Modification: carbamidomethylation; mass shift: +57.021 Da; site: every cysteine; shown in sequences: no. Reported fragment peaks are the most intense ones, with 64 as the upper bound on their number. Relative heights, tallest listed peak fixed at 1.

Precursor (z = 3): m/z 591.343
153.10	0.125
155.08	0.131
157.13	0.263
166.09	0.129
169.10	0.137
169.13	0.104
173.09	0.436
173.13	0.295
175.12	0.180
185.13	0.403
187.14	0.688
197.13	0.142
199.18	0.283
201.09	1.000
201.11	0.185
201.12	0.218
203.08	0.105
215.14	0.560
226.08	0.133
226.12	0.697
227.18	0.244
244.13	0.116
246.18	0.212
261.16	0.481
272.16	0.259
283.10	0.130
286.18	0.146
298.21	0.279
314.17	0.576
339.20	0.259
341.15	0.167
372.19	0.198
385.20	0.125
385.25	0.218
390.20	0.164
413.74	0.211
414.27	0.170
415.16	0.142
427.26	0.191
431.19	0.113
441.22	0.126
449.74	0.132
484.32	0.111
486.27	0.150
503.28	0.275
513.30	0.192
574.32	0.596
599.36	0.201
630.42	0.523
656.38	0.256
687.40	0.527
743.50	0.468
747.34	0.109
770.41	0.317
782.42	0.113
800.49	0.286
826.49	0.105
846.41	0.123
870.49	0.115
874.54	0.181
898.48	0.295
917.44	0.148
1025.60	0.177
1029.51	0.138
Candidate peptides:
#1 LRDTLGNQMISALLVK - 99%
Modifications: none; Theoretical neutral mass: 1771.0026 Da; Taxon: Ruegeria pomeroyi; Observed mass: 1771.007 Da; Residues the ladder does not order: L1-T4, S11-L14, V15-K16
Peaks accounted for: y2 at 246.18 | y6 at 630.42 | y7 at 743.50 | y8 at 874.54 | b4 at 486.27 | b5 at 599.36 | b6 at 656.38 | b7 at 770.41 | b8 at 898.48 | b8 2+ at 449.74 | b9 at 1029.51 | b8-NH3 2+ at 441.22
Apparently also in the isolation window: AEILAMDPQIIALENK, charge 3, m/z 590.32; its peaks: b2 at 201.09 | y2 at 261.16 | b3 at 314.17 | y3 at 390.20 | b4 at 427.26 | y4 at 503.28 | y5 at 574.32 | y6 at 687.40 | y7 at 800.49 | y9 at 1025.60

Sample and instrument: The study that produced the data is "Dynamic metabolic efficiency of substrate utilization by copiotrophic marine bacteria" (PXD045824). The study's record names Alteromonas macleodii and Ruegeria pomeroyi DSS-3. Protein extracts, tryptic digest; trap and C18 Reprosil-Gold nanoLC column, 190 min formic acid/acetonitrile gradient; Orbitrap Fusion, orbitrap MS1 at 240000 resolution, data-dependent ion-trap MS/MS, label-free. Enzyme used for proteolysis: trypsin. The instrument in this experiment was Orbitrap Fusion.